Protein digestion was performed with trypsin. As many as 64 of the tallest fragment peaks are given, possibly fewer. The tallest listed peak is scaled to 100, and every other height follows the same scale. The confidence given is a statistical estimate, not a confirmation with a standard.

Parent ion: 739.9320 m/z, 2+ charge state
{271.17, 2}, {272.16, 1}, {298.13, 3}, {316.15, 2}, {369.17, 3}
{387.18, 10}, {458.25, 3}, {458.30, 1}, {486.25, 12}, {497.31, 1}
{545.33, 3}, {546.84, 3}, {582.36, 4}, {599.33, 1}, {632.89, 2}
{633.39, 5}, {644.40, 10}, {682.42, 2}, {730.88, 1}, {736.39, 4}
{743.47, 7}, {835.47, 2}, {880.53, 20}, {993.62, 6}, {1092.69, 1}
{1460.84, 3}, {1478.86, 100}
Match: DVTAVIHVVSVALR, probability 99%
Mods: none | Chemical formula: C66H115N19O19 | Intensity explained: 94% | Backbone bonds with an ion: 10 of 13 | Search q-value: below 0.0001 | Measured neutral mass: 1477.849 Da | Order taken from the database: V11-R14
Annotation: y2-NH3 271.17; int(VTA) 272.16; b3-H2O 298.13; b3 316.15; b4-H2O 369.17; b4 387.18; y4 458.30; b5 486.25; y9++ 497.31; y5 545.33; y10++ 546.84; y11++ 582.36; b6 599.33; y12++ 632.89; y6 644.40; y13++ 682.42; b7 736.39; y7 743.47; b8 835.47; y8 880.53; y9 993.62; y10 1092.69; parent 1478.86